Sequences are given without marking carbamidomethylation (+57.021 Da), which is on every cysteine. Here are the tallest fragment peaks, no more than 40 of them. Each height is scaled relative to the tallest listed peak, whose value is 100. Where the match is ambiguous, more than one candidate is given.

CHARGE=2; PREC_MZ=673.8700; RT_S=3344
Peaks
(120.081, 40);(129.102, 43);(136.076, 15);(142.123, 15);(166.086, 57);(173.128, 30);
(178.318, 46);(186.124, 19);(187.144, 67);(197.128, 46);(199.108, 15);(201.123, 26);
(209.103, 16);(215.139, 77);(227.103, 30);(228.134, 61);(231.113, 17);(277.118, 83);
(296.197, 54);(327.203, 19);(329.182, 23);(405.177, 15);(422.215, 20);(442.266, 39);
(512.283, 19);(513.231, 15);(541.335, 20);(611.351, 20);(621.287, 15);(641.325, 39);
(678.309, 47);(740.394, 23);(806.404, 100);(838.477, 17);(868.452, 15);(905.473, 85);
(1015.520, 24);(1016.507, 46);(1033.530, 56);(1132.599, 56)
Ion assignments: 120.081 [immonium F] | 166.086 [y1] | 173.128 [internal TV-CO] | 186.124 [internal KG] | 187.144 [a2] | 197.128 [b2-H2O] | 199.108 [internal PT] | 201.123 [internal TV] | 215.139 [b2] | 228.134 [internal VQ] | 277.118 [y2-H2O] | 296.197 [b3-H2O] | 327.203 [internal VQV] | 329.182 [internal TVQ] | 405.177 [y3-H2O] | 442.266 [b4] | 541.335 [b5] | 621.287 [y5] | 678.309 [y6] | 806.404 [y7] | 905.473 [y8] | 1015.520 [y9-H2O] | 1016.507 [y9-NH3] | 1033.530 [y9] | 1132.599 [y10]
Peptide matches:
#1 LTVQVKGPTQEF 0.99
Formula: C61H99N15O19
Precursor error: +1.0 ppm
Cleavages seen: 7 of 11
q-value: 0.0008
Protein match: Alpha-2-macroglobulin (A2M, P01023)
Residues the ladder does not order: L1-T2, P8-E11

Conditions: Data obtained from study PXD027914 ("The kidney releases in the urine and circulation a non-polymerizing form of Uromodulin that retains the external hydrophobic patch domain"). The sample was taken from Homo sapiens. Experimental condition: method: Orbitrap Fusion Lumos, chymotrypsin digest, EThcD. The peptides come from proteins digested with chymotrypsin. Fragment ions were generated by HCD.